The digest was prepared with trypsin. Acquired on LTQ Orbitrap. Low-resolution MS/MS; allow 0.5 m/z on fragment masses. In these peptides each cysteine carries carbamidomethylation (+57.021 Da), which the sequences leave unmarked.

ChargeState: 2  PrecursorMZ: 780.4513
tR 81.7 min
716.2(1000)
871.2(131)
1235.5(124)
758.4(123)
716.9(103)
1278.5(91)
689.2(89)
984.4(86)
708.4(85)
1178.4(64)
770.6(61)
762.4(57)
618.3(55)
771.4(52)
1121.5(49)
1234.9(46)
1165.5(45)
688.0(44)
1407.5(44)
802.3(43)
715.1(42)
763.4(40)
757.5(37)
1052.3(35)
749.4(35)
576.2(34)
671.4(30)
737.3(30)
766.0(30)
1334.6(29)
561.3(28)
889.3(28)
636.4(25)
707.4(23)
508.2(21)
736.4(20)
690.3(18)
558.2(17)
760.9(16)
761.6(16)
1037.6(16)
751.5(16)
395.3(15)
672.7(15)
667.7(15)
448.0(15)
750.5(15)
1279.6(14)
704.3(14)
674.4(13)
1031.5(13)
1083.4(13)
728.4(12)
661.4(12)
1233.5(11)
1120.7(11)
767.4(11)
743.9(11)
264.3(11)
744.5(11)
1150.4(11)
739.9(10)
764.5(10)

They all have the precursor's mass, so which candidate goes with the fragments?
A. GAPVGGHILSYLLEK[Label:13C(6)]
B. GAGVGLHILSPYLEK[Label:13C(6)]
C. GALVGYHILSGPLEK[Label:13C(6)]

Choice A (GAPVGGHILSYLLEK[Label:13C(6)]).

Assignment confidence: very strong, 99%
Annotation:
* 716.2 = y13²⁺
* 871.2 = y7 or b10-H2O
* 1235.5 = y11
* 758.4 = y6
* 1278.5 = b13
* 689.2 = b8
* 984.4 = y8
* 1178.4 = y10
* 618.3 = y11²⁺
* 1121.5 = y9
* 1165.5 = b12
* 1407.5 = b14
* 802.3 = b9
* 1052.3 = b11
* 576.2 = b7
* 671.4 = y5
* 1334.6 = y12
* 561.3 = y9²⁺
* 889.3 = b10
* 707.4 = y13-H2O²⁺
* 508.2 = y4
* 690.3 = b8 isotope
* 1279.6 = b13 isotope